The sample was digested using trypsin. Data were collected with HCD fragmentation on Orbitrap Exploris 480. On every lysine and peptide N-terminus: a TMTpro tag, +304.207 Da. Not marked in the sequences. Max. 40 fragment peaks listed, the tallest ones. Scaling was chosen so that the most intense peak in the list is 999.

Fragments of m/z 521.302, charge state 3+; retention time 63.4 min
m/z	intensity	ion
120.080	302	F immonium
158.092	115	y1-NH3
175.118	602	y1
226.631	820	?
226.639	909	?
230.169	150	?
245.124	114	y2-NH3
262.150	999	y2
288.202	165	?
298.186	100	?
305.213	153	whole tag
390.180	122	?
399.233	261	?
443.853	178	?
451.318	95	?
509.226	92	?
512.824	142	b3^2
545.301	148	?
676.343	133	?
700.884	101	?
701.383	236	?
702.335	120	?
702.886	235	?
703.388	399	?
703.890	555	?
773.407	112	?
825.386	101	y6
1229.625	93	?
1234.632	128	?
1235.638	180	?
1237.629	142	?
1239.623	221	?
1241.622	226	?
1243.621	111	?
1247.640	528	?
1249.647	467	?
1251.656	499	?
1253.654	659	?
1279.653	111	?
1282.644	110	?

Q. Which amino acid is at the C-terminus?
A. R, that is, arginine.

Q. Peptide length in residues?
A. 7 amino acid residues.

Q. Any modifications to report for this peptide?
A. Nope.

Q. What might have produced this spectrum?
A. {"KTWFESR": "firm"}

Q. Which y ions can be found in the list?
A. y1, y2 and y6.

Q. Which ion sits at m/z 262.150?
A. The peak at m/z 262.150 belongs to y2, i.e. the last 2 residues (SR), charge 1+.

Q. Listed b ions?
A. b3.

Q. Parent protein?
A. Macrophage mannose receptor 1 (Mrc1, Q61830), residues 671 to 677.